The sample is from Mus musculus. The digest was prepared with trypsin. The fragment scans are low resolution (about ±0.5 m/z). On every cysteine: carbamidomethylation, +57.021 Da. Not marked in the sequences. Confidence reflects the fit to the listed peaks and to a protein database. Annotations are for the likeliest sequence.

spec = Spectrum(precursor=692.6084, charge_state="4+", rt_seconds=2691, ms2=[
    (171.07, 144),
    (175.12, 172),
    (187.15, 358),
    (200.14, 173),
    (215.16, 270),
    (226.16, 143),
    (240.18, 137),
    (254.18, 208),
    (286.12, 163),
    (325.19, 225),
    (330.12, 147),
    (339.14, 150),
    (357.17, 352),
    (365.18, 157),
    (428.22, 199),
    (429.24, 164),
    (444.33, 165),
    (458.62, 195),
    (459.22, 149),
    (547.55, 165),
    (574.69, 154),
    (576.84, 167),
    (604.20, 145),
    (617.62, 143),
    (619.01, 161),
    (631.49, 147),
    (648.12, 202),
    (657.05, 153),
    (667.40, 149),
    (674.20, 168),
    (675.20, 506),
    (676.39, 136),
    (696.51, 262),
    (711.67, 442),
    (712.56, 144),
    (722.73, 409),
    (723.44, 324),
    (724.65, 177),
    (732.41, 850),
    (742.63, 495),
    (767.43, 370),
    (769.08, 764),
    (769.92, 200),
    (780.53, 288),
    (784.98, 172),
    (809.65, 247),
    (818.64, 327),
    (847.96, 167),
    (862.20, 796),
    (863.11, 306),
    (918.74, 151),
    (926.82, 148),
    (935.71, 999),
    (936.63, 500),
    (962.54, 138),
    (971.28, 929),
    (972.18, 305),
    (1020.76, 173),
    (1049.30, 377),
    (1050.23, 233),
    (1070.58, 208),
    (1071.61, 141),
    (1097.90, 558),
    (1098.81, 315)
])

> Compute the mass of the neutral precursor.
Result 2766.404 Da; calc: (m/z − 1.00728) × 4.

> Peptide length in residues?
27 residues long.

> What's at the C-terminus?
R, arginine.

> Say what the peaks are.
y17++	935.71
y18++	971.28
y21+++	732.41
y16++	862.20
y14++	769.08
y21++	1097.90
y13++	711.67
y20++	1049.30
b4-H2O or y7++	357.17
y15++	818.64
y8 or y15-H2O++	809.65
b5-H2O	428.22
y19++	1020.76
y1	175.12
b14++	674.20
y10++	547.55
b3-H2O	286.12

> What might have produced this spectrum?
ESSAAQPGVAFSVDNTIKRPNPAPGTR (prob. 99%)